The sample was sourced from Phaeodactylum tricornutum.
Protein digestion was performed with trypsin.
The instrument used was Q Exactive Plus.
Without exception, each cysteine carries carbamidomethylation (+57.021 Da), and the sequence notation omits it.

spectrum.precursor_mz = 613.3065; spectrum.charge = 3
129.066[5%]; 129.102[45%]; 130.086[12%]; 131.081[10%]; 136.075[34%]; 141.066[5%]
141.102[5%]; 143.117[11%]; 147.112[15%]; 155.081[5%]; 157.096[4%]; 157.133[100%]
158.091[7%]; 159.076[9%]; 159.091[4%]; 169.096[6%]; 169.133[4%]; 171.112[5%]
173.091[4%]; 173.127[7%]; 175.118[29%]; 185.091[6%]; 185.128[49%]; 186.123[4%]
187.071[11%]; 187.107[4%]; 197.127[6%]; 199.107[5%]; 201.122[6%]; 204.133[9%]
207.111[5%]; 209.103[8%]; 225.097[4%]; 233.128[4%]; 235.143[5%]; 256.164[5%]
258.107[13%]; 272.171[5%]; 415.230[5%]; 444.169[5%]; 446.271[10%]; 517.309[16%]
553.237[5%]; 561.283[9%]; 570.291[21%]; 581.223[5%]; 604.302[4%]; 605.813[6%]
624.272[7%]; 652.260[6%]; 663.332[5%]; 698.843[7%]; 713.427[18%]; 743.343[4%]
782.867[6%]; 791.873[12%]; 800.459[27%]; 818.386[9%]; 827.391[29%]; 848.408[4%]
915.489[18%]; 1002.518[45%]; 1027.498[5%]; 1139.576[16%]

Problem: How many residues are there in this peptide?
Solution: It contains 19 residues.

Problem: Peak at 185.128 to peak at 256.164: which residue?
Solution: The observed gap, 71.036, agrees with the residue mass of alanine (A), 71.037.

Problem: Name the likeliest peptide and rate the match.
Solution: ALAGEADAHSDSPVAGTIR
Conf.: 99%

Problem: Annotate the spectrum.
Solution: 175.12 is y1, 446.27 is y4, 517.31 is y5, 713.43 is y7, 800.46 is y8, 915.49 is y9, 1002.52 is y10, 1139.58 is y11, 570.29 is y11^2, 605.81 is y12^2, 698.84 is y14^2, 791.87 is y16^2, 827.39 is y17^2, 185.13 is b2, 256.16 is b3, 158.09 is y1-NH3, 186.12 is y3-H2O^2, 561.28 is y11-H2O^2, 782.87 is y16-H2O^2, 157.13 is a2, 129.07 is internal AG, 131.08 is internal GT-CO, 141.07 is internal GT-H2O, 143.12 is internal VA-CO, 157.10 is internal SP-CO, 159.08 is internal GT, 169.13 is internal PV-CO, 171.11 is internal VA, 185.09 is internal SP, 187.07 is internal GE, 197.13 is internal PV, 209.10 is internal AH, 225.10 is internal HS, 258.11 is internal AGE

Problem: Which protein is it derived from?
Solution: Probable methylthioribulose-1-phosphate dehydratase (PHATRDRAFT_31147, B7GDY8), residues 372 to 390.

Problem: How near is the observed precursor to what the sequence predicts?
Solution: With a calculated m/z of 613.3061, the error comes to +0.6 ppm.